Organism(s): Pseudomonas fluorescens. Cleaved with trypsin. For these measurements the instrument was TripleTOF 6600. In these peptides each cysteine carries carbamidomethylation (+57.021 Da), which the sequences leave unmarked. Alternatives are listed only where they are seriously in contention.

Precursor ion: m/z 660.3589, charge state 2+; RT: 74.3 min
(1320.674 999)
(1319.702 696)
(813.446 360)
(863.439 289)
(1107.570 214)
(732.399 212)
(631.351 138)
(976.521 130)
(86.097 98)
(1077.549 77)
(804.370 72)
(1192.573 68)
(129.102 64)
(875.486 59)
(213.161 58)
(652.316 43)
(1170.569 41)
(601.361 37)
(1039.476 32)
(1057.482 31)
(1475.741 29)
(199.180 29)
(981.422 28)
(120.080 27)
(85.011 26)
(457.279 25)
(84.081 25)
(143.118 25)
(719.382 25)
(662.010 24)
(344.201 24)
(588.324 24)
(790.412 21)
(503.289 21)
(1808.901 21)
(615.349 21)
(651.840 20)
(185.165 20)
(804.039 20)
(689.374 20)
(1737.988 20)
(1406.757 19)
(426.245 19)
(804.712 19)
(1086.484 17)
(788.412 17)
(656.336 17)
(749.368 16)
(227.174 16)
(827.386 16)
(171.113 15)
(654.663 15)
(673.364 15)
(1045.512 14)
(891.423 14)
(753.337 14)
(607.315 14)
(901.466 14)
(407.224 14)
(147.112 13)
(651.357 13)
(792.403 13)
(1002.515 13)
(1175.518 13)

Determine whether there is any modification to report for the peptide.
No modifications to list.

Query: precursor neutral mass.
It comes to 1318.703 Da, via (m/z − 1.00728) × 2.

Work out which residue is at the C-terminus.
R, arginine.

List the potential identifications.
LVMLMTGAQSIR, high, 99%

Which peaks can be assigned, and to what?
[(86.097, "imm. L/I"), (185.165, "a2"), (213.161, "b2"), (344.201, "b3"), (457.279, "b4"), (503.289, "y4"), (588.324, "b5"), (631.351, "y6"), (651.357, "parent-H2O^2"), (651.840, "parent-NH3^2"), (689.374, "b6"), (732.399, "y7"), (863.439, "y8"), (976.521, "y9"), (1107.570, "y10")]

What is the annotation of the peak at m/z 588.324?
That peak, m/z 588.324, is b5: the first 5 residues (LVMLM), charge 1+.

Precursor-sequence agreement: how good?
With a calculated m/z of 660.3623, the error comes to -5.2 ppm.

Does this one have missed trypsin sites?
No, none.

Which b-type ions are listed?
b2, b3, b4, b5 and b6.